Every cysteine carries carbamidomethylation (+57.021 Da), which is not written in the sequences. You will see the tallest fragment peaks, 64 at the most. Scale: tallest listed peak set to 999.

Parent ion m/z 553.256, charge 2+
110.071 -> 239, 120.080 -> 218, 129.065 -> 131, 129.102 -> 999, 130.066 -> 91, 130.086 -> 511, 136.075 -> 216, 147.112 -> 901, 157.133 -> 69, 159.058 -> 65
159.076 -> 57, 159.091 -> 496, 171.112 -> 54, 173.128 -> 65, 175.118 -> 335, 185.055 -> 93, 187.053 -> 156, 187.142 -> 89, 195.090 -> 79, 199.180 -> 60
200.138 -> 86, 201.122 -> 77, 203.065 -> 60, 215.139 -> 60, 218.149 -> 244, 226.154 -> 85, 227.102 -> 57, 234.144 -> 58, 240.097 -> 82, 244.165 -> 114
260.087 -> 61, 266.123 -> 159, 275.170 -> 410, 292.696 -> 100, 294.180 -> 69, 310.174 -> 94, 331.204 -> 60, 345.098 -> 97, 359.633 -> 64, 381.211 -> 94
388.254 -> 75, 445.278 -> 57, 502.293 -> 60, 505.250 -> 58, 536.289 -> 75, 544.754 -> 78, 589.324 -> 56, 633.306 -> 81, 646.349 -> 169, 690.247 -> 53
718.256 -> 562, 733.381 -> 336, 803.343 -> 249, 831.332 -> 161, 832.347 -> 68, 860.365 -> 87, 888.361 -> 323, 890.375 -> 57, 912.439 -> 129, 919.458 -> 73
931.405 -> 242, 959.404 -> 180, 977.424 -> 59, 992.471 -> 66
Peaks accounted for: no assignments
Likeliest peptide: no confident match

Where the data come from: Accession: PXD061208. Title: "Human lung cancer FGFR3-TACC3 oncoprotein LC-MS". Sample origin: Homo sapiens. Digestion of the proteins employed trypsin. Instrument used: Orbitrap Exploris 480. Fragmentation used: HCD.